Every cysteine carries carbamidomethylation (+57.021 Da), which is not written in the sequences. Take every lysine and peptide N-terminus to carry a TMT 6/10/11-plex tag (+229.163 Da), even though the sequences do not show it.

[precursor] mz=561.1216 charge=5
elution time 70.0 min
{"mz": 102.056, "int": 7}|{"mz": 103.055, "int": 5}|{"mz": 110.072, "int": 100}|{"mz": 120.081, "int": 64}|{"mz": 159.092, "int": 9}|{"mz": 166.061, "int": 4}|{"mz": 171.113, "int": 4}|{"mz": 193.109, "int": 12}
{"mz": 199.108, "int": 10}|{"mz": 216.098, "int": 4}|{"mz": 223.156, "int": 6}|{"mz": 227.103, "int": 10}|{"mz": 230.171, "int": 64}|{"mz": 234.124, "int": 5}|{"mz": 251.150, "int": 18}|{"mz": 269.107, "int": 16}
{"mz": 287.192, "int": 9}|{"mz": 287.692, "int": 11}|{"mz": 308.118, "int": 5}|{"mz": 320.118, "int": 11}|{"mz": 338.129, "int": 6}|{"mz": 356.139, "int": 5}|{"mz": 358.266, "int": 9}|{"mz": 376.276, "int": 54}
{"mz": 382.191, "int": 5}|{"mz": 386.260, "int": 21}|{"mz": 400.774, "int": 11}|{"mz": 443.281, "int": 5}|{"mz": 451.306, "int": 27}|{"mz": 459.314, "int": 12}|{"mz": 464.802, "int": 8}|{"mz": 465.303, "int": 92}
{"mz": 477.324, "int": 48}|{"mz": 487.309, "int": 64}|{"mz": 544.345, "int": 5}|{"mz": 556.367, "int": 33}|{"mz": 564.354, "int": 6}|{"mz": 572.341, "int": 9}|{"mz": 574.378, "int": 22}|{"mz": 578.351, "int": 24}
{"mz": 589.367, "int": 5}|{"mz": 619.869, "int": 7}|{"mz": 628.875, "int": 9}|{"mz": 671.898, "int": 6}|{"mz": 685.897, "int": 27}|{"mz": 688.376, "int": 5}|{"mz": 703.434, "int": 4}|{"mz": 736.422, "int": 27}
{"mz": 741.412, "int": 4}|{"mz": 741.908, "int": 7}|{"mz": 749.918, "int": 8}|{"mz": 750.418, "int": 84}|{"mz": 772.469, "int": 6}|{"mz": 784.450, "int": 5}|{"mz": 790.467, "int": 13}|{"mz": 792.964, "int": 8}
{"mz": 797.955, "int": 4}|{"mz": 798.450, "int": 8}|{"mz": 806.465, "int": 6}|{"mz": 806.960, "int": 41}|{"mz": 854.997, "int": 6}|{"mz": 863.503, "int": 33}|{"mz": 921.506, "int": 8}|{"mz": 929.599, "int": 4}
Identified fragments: y1 (376.28) | y2 (477.32) | y3 (574.38) | y3^2 (287.69) | b1 (287.19) | b2 (386.26) | b3 (572.34) | b4 (929.60) | b4^2 (465.30) | b6^2 (578.35) | b7^2 (628.88) | b8^2 (685.90) | b9^2 (750.42) | b10^2 (806.96) | b11^2 (863.50) | y2-H2O (459.31) | y3-H2O (556.37) | y4-H2O (703.43) | y5-H2O (790.47) | y6-H2O (921.51) | b7-H2O^2 (619.87) | b9-H2O^2 (741.41) | b9-NH3^2 (741.91) | b10-H2O^2 (797.96) | b10-NH3^2 (798.45) | b11-NH3^2 (855.00) | a2 (358.27) | a3 (544.35) | int(PT-CO) (171.11) | int(PT) (199.11) | int(TN) (216.10) | int(LH-CO) (223.16) | int(PE) (227.10) | int(LH) (251.15) | int(HM) (269.11) | int(HMS-H2O) (338.13) | int(HMS) (356.14) | int(LHM) (382.19) | imm E (102.06) | imm H (110.07) | imm F (120.08) | imm W (159.09) | cleaved tag (230.17)
Likeliest peptide: GVWKPETNEILHMSFPTK (very strong, 99%)
Mods: only the fixed ones; Formula: C121[13C]12H208N27[15N]3O33S; From protein: Trimeric intracellular cation channel type A (Tmem38a, Q3TMP8); Protein positions: 171-188; Organism: Mus musculus; Stretches of unproven order: P5-E6, H12-F15

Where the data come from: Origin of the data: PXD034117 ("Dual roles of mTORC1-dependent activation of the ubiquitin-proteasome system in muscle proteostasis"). Origin (species): Mus musculus. Sample details: material: skeletal muscle. Protease for the digest: trypsin. The peptides were measured on Q Exactive HF.